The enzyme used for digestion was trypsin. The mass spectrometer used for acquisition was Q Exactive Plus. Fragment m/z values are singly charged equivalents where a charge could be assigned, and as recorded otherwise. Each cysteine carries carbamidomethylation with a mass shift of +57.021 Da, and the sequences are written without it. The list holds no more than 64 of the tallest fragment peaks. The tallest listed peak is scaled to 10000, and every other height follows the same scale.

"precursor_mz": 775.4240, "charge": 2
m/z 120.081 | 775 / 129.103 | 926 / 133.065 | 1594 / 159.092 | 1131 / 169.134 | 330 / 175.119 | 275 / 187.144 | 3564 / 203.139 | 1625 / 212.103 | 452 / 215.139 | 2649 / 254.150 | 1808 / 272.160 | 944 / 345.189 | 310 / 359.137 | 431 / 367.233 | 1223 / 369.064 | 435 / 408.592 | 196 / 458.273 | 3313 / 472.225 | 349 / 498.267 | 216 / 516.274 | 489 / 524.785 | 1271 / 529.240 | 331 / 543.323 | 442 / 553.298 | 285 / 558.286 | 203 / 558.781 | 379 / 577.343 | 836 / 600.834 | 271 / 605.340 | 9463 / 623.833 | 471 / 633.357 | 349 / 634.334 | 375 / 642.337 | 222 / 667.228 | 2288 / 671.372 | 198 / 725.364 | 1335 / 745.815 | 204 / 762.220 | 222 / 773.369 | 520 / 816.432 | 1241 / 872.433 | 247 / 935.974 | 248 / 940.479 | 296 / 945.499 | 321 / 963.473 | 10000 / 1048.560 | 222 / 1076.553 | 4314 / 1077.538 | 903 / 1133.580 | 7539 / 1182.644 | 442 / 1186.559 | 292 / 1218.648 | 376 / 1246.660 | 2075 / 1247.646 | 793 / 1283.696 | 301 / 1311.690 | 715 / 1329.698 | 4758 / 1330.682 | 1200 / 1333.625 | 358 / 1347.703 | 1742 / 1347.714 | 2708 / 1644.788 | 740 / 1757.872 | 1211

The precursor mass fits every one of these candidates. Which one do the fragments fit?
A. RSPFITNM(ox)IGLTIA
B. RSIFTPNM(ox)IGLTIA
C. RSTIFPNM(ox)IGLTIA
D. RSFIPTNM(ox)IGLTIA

C = RSTIFPNM(ox)IGLTIA. Matching the b and y ions to the spectrum gives 8 for A, 10 for B, 12 for C and 8 for D.

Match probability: 99%
Interpreted peaks: y2+ (203.139), y9+ (945.499), b3+ (345.189), b4+ (458.273), b5+ (605.340), b7+ (816.432), b8+ (963.473), b9+ (1076.553), b10+ (1133.580), b11+ (1246.660), b11++ (623.833), b12+ (1347.714), b10-H2O++ (558.286), b10-NH3++ (558.781), b12-H2O+ (1329.698), b12-NH3+ (1330.682), a5+ (577.343), a9+ (1048.560), internal-TI-CO (187.144), internal-PN (212.103), internal-TI (215.139), internal-GLT-H2O (254.150), internal-GLT (272.160), internal-PNM(ox) (359.137), internal-PNM(ox)I (472.225), internal-PNM(ox)IG (529.240), imm. F (120.081)